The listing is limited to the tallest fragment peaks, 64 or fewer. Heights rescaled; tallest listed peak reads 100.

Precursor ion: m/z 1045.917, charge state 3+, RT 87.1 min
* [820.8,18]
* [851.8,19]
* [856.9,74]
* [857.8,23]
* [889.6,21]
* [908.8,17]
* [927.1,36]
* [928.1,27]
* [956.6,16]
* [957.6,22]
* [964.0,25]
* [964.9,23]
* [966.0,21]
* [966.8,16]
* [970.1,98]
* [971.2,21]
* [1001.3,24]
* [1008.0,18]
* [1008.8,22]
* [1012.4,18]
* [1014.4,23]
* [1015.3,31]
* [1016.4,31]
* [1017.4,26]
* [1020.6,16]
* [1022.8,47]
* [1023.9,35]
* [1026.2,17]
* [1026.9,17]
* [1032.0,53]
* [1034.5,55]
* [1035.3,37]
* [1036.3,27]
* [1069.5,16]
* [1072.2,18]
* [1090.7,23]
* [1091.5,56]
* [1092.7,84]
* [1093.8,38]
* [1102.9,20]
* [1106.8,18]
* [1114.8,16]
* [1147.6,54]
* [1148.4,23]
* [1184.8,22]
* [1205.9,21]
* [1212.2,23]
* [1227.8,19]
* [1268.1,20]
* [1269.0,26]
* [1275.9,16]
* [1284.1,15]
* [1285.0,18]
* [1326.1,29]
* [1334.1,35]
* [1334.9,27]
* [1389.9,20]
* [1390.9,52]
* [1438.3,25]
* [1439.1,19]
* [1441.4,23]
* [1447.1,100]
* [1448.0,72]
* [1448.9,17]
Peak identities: -
Top hit: unidentified
Measured neutral mass: 3134.729 Da

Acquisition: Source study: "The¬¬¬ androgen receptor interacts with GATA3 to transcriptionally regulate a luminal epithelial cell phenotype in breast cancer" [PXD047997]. Sample organism: Homo sapiens. Recorded for this sample: material: breast cancer cell line chromatin; extract: chromatin immunoprecipitation (RIME). Protein digestion was performed with trypsin. The instrument was LTQ Orbitrap Velos, and the fragmentation method was CID. Expect fragment mass errors of up to 0.5 m/z.